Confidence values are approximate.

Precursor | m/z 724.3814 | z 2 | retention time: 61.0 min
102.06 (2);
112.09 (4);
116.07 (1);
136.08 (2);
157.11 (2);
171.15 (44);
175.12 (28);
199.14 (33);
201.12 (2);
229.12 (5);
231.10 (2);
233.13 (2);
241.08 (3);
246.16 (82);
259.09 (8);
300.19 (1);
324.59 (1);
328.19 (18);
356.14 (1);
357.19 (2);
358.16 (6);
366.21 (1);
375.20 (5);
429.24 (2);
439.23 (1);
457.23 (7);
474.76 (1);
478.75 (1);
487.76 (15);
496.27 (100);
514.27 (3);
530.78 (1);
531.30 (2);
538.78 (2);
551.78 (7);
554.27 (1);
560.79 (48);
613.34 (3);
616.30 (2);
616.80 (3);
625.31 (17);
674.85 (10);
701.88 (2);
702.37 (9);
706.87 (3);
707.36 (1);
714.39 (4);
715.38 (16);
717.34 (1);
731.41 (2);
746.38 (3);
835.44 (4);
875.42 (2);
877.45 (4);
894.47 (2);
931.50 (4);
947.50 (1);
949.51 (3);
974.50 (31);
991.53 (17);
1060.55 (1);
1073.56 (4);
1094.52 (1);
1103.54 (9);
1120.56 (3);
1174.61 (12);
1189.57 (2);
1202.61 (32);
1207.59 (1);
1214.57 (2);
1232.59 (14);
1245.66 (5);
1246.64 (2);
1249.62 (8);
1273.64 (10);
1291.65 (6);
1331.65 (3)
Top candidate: VVEEPYTVREAR (confidence 0.99)
Modifications: none | Calculated monoisotopic mass: 1446.7467 Da | Error: +1.1 ppm | Matched intensity: 92% | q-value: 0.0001
Matched peaks: 175.12 (y1) | 246.16 (y2) | 375.20 (y3) | 531.30 (y4) | 731.41 (y6) | 366.21 (y6^2) | 894.47 (y7) | 991.53 (y8) | 496.27 (y8^2) | 1120.56 (y9) | 560.79 (y9^2) | 1249.62 (y10) | 625.31 (y10^2) | 674.85 (y11^2) | 199.14 (b2) | 328.19 (b3) | 457.23 (b4) | 717.34 (b6) | 1073.56 (b9) | 1202.61 (b10) | 1273.64 (b11) | 157.11 (y1-H2O) | 357.19 (y3-H2O) | 514.27 (y4-NH3) | 613.34 (y5-NH3) | 714.39 (y6-NH3) | 877.45 (y7-NH3) | 974.50 (y8-NH3) | 487.76 (y8-NH3^2) | 1103.54 (y9-NH3) | 551.78 (y9-H2O^2) | 1232.59 (y10-NH3) | 616.30 (y10-H2O^2) | 616.80 (y10-NH3^2) | 1331.65 (y11-NH3) | 171.15 (a2) | 300.19 (a3) | 429.24 (a4) | 1174.61 (a10) | 715.38 (precursor-H2O^2) | 201.12 (int(TV)) | 229.12 (int(VE)) | 231.10 (int(EE-CO)) | 241.08 (int(EE-H2O)) | 259.09 (int(EE)) | 356.14 (int(EEP)) | 358.16 (int(VEE)) | 746.38 (int(PYTVRE)) | 102.06 (immonium E) | 112.09 (immonium R-NH3) | 136.08 (immonium Y)

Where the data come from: Species listed for the study: Homo sapiens and Mus musculus. Cleaved with trypsin. Instrument used: Q Exactive.